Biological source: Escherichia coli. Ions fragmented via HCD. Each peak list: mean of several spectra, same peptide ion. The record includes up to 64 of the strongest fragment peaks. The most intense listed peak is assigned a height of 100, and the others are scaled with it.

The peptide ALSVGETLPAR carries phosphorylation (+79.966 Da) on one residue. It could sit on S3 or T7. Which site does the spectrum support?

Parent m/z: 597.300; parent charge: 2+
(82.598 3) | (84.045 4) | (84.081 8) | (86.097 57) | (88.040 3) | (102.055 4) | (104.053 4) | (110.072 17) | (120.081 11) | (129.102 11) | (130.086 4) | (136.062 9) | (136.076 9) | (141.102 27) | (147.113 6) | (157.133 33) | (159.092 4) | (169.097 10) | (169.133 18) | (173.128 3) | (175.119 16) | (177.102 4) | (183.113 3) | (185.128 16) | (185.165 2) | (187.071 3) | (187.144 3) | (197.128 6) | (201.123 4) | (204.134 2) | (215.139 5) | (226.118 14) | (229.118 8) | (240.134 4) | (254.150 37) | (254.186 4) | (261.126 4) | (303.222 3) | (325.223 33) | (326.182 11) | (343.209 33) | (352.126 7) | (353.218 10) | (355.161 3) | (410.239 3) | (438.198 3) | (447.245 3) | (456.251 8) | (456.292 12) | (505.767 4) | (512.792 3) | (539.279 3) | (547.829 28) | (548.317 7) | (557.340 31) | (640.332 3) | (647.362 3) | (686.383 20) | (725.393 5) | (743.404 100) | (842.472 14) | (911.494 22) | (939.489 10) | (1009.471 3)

It is on S3, making the peptide ALS[Phospho]VGETLPAR. With the modification on S3 there is a fit to y5 at 557.340, y6 at 686.383 and y7 at 743.404; with it on T7 there is not.

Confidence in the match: very strong
Marked peaks: {"175.119": "y1", "343.209": "y3", "456.292": "y4", "557.340": "y5", "686.383": "y6", "743.404": "y7", "842.472": "y8", "1009.471": "y9", "185.128": "b2", "352.126": "b3", "326.182": "y3-NH3", "725.393": "y7-H2O", "911.494": "y9-H3PO4", "456.251": "y9-H3PO4++", "512.792": "y10-H3PO4++", "254.150": "b3-H3PO4", "353.218": "b4-H3PO4", "410.239": "b5-H3PO4", "539.279": "b6-H3PO4", "640.332": "b7-H3PO4", "157.133": "a2", "141.102": "int PA-CO", "169.097": "int PA", "187.071": "int GE", "187.144": "int TL-CO", "197.128": "int TL-H2O", "215.139": "int TL", "84.045": "imm E-H2O", "86.097": "imm L/I", "102.055": "imm E"}